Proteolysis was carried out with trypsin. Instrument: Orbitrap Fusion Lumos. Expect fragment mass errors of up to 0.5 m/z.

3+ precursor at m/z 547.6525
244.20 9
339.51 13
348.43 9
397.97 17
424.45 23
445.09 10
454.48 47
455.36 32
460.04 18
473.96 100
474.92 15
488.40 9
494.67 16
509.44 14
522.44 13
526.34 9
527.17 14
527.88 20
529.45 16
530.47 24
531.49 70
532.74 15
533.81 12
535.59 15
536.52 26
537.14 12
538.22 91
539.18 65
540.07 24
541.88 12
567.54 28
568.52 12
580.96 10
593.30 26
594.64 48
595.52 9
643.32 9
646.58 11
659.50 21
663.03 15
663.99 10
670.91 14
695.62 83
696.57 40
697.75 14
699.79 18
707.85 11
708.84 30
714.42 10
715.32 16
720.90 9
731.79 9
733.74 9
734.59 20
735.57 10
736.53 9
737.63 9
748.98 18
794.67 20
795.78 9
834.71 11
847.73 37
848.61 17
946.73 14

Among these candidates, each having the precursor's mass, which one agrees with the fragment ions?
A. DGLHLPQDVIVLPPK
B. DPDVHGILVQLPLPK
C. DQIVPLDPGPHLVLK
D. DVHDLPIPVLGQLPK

Best fit: B
Matched b and y ions per candidate: 7 for A, 18 for B, 5 for C and 7 for D.

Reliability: firm, 99%
Fragment annotation: {"473.96": "b9++", "538.22": "b10++", "695.62": "y6+", "594.64": "b11++", "454.48": "y4+", "696.57": "y6+ 13C", "567.54": "y5+", "424.45": "b8++", "794.67": "y7+", "734.59": "b7+", "699.79": "b13++", "397.97": "y7++", "715.32": "y13++", "946.73": "b9+", "568.52": "y5+ 13C", "735.57": "b7+ 13C", "244.20": "y2+", "795.78": "y7+ 13C"}